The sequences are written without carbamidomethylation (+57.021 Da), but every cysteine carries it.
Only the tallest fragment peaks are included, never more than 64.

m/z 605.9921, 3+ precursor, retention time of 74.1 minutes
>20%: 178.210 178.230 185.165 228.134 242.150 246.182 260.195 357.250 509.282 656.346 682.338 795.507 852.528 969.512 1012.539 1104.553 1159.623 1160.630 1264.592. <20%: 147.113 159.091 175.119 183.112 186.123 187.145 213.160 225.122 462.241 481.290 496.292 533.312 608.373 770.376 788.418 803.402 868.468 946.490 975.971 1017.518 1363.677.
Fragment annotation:
147.113: y1
228.134: b2
260.195: y2
357.250: y3
770.376: b13-NH3^2
795.507: y6
852.528: y7
1159.623: y9
1160.630: y9+i
Call: INVGCIFCGPK[GG]VPIK [secure, 99%]
Elemental formula: C81H134N22O21S2
Theoretical neutral mass: 1814.9535 Da
Share of listed intensity explained: 27%
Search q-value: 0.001
From protein: HBS1-like protein (HBS1L, Q9Y450)
Protein's organism: Homo sapiens
Precursor neutral mass: 1814.954 Da
Residues the ladder does not order: I1-N2, V3-I6, F7-C8, P10-V12

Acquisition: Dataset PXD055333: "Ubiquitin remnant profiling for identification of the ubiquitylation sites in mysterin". This sample is of Homo sapiens origin. Conditions of this sample: strain: HEK293T; material: cells; genotype: mysterin RZ finger mutant (H4509A) overexpression; extract: K-ε-GG ubiquitin remnant peptide enrichment. Peptides were generated by digestion with trypsin. Data were collected with HCD fragmentation on Orbitrap Fusion Lumos.